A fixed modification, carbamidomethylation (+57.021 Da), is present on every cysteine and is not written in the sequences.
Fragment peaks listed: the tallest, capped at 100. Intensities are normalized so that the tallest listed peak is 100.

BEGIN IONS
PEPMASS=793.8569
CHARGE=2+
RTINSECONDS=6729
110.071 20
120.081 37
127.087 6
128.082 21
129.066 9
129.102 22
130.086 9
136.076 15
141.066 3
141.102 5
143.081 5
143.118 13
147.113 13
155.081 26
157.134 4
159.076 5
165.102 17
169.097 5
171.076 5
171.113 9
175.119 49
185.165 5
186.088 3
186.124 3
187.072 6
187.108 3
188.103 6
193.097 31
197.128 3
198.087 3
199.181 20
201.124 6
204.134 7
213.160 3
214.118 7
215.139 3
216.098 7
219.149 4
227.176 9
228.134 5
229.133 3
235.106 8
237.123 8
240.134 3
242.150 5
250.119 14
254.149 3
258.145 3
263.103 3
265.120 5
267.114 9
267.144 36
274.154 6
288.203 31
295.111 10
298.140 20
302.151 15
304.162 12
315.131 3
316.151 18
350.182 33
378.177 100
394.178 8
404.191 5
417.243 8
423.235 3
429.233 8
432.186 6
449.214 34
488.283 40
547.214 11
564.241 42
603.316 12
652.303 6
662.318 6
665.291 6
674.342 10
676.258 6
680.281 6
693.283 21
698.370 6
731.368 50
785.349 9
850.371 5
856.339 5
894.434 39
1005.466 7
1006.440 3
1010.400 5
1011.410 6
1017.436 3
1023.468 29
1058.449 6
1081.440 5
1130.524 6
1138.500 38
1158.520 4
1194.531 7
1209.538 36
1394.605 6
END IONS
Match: no confident match
Observed mass: 1585.699 Da

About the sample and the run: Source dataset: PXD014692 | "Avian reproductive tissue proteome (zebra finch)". The sample was obtained from Taeniopygia guttata. Conditions of this sample: run type: fraction series; extract: RIPA buffer protein extract, SDS-PAGE in-gel tryptic digest. Protein cleavage by trypsin. Run on Q Exactive, fragmented with HCD.